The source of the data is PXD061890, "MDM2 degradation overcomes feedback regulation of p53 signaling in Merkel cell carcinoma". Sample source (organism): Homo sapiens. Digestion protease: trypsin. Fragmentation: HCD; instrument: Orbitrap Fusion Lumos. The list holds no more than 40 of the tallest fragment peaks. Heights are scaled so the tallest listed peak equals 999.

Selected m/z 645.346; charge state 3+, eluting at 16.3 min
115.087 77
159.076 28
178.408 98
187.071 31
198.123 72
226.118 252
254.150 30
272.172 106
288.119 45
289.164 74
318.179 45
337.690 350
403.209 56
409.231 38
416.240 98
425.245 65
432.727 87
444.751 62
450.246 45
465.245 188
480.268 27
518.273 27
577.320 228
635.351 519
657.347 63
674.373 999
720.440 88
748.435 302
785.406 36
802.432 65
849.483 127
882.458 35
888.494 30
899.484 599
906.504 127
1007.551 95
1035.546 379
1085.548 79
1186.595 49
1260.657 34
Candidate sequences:
  (tmtpro)-C(cam)LGLTGEPQPPAHPR	99%
Mods: a TMTpro tag on the N-terminus and carbamidomethylation on C1
Molecular formula: C78[13C]7H137N23[15N]2O24S
Share of listed intensity explained: 90%
Cleavages seen: 12 of 14
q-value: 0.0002
Protein: Inactive tyrosine-protein kinase PRAG1 (PRAG1, Q86YV5)
Residues: 390-404
Order taken from the database: L2-G3, P14-R15
Explained peaks: y2 (272.172); y3 (409.231); y4 (480.268); y5 (577.320); y5++ (289.164); y6 (674.373); y6++ (337.690); y7 (802.432); y8 (899.484); y8++ (450.246); y10 (1085.548); y11 (1186.595); b1 (465.245); b3 (635.351); b4 (748.435); b5 (849.483); b6 (906.504); b7 (1035.546); b9 (1260.657); y6-NH3 (657.347); y7-NH3 (785.406); y8-NH3 (882.458); b6-H2O (888.494); a4 (720.440); a7 (1007.551); internal-TG (159.076); internal-GE (187.071); internal-PQ-CO (198.123); internal-PQ (226.118); internal-TGE (288.119); internal-PPAH (403.209)